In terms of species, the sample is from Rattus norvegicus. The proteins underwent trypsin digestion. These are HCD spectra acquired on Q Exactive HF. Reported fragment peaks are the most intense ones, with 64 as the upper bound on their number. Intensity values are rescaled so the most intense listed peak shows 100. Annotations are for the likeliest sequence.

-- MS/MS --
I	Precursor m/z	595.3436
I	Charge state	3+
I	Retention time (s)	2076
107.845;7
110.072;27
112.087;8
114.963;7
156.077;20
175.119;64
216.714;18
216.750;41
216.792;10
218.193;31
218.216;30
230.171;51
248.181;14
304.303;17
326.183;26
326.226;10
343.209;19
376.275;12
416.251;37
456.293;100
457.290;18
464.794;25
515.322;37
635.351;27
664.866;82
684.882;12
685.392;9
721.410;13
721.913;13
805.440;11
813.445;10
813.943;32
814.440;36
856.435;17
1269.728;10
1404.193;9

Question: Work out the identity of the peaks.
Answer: imm(R-NH3) at 112.087, y1 at 175.119, intact tag at 230.171, y3-NH3 at 326.183, y3 at 343.209, b1 at 416.251, y4 at 456.293, y6^2 at 464.794, b2 at 515.322, y9^2 at 635.351, b7^2 at 664.866, y10^2 at 684.882, b8^2 at 721.410, b8^2 13C at 721.913, b5 at 856.435

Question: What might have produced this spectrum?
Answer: (tmt)-WVPEDK(tmt)DIPAR
P(correct): 0.99
Runners-up: none

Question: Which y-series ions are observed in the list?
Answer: y1, y3, y4, y6, y9 and y10.